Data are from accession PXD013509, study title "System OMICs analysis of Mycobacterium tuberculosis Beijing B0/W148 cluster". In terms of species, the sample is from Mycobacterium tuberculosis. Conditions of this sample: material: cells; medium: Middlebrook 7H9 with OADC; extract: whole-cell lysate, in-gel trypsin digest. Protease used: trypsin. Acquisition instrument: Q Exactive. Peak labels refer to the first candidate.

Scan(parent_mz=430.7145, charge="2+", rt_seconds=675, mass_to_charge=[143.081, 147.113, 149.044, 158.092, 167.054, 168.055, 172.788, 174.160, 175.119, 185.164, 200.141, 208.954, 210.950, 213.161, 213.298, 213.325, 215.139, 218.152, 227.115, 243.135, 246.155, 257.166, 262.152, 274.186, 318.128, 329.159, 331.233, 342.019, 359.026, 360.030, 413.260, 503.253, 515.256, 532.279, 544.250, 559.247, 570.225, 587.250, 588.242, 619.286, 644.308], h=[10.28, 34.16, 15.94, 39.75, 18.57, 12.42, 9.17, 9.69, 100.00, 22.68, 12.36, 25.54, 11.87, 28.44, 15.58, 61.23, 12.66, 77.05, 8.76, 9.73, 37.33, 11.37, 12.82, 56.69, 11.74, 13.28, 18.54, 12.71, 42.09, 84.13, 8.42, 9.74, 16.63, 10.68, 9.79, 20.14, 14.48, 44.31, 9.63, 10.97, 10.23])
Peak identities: 175.119 y1 +R, 274.186 y2 +V, 532.279 y4 +EE, 329.159 b3 +RGD, 587.250 b5 +EE, 158.092 y1-NH3, 257.166 y2-NH3, 515.256 y4-NH3, 570.225 b5-NH3, 559.247 a5
Putative peptide: RGDEEVR [likely, 75%]